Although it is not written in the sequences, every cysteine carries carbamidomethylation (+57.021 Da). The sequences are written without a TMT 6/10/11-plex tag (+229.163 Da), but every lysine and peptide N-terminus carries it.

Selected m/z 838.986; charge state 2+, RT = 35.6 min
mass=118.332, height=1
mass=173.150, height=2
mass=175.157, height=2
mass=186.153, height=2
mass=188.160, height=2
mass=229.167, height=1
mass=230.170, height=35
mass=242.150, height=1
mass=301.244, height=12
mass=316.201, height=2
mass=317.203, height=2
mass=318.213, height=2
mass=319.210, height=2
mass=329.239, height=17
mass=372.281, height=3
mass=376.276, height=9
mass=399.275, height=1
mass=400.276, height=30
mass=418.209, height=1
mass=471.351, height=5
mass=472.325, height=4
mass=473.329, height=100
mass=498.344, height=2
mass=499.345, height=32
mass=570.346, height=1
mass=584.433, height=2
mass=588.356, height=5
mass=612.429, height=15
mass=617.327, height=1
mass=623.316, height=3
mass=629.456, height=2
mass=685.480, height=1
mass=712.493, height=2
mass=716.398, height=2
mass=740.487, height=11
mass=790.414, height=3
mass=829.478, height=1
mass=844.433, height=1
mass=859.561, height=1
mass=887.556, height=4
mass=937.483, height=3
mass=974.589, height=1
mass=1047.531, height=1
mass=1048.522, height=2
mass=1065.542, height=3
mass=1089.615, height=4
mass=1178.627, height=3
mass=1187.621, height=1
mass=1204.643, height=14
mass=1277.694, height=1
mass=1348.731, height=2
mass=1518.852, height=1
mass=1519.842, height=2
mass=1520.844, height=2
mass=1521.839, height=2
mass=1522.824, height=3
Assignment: VAVIQFSDDPK - 99%
Chemical formula: C71[13C]8H127N15[15N]2O22; Theoretical neutral mass: 1675.9551 Da; Backbone bonds with an ion: 10 of 10; From protein: Collagen alpha-3(VI) chain (COL6A3, P12111); Position in protein: 1271-1281; Protein's organism: Homo sapiens; Precursor neutral mass: 1675.957 Da; Order taken from the database: none
Interpreted peaks:
| m/z | ion |
|---|---|
| 473.33 | y2 |
| 230.17 | whole tag |
| 499.35 | b3 |
| 400.28 | b2 |
| 329.24 | b1 |
| 612.43 | b4 |
| 1204.64 | b9 |
| 301.24 | a1 |
| 740.49 | b5 |
| 376.28 | y1 |
| 588.36 | y3 |
| 471.35 | a3 |
| 1089.62 | b8 |
| 887.56 | b6 |
| 937.48 | y6 |
| 790.41 | y5 |
| 1178.63 | y8 |
| 372.28 | a2 |
| 1065.54 | y7 |
| 1048.52 | y7-NH3 |
| 584.43 | a4 |
| 1348.73 | y10 |
| 712.49 | a5 |
| 242.15 | internal-IQ |
| 1187.62 | b9-NH3 |
| 859.56 | a6 |
| 1277.69 | y9 |
| 974.59 | b7 |
| 1047.53 | y7-H2O |
| 570.35 | y3-H2O |

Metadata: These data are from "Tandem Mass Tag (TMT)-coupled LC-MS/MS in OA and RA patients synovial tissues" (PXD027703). Sample species: Homo sapiens. Recorded for this sample: run type: fraction series; material: synovial tissue; mixed groups: rheumatoid arthritis pools and osteoarthritis pools; extract: high pH reversed-phase peptide fraction. enzyme=trypsin. Acquired on Q Exactive with HCD.